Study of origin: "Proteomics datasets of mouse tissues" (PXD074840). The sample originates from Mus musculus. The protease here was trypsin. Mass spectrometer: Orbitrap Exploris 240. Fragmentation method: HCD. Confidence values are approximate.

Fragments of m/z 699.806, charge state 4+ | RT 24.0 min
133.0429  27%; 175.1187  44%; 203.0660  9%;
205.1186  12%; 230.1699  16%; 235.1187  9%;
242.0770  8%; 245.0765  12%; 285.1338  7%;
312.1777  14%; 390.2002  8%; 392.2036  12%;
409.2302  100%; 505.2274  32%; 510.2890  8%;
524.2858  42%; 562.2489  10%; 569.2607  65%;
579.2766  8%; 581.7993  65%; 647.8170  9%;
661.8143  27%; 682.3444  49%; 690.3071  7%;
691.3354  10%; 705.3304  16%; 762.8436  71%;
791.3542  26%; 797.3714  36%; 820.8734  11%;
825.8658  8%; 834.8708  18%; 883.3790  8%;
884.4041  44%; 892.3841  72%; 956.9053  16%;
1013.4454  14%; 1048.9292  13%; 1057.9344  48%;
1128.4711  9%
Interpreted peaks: y1 +R at 175.1187 | y2 +H at 312.1777 | y3 +P at 409.2302 | y3²⁺ at 205.1186 | y4 +C[+57.0215] at 569.2607 | y4²⁺ at 285.1338 | y5 +L at 682.3444 | y6 +D at 797.3714 | y7 +S at 884.4041 | y8 +E at 1013.4454 | y9 +D at 1128.4711 | b1 +[+229.1629]-C[+57.0215] at 390.2002 | b2 +D at 505.2274 | b3 +G at 562.2489 | b4 +Q at 690.3071 | b5²⁺ +K[+229.1629] at 524.2858 | b6²⁺ +D at 581.7993 | b7²⁺ +C[+57.0215] at 661.8143 | b8²⁺ +S at 705.3304 | b9²⁺ +D at 762.8436 | b10²⁺ +G at 791.3542 | b11²⁺ +S at 834.8708 | b12²⁺ +D at 892.3841 | b13²⁺ +E at 956.9053 | b15²⁺ +SD at 1057.9344 | y3-NH3 at 392.2036 | b11-H2O²⁺ at 825.8658 | b12-H2O²⁺ at 883.3790 | b15-H2O²⁺ at 1048.9292 | internal SD at 203.0660 | internal PH at 235.1187 | internal DE at 245.0765 | immonium C(cam) at 133.0429 | intact tag at 230.1699
Leading candidate: [+229.1629]-C[+57.0215]DGQK[+229.1629]DC[+57.0215]SDGSDESDLC[+57.0215]PHR (high)
Mods: a TMT 6/10/11-plex tag on the N-terminus, carbamidomethylation on C1, a TMT 6/10/11-plex tag on K5, carbamidomethylation on C7 and carbamidomethylation on C17
Monoisotopic mass: 2795.1951 Da
Explained intensity: 95%
Cleavages seen: 19 of 19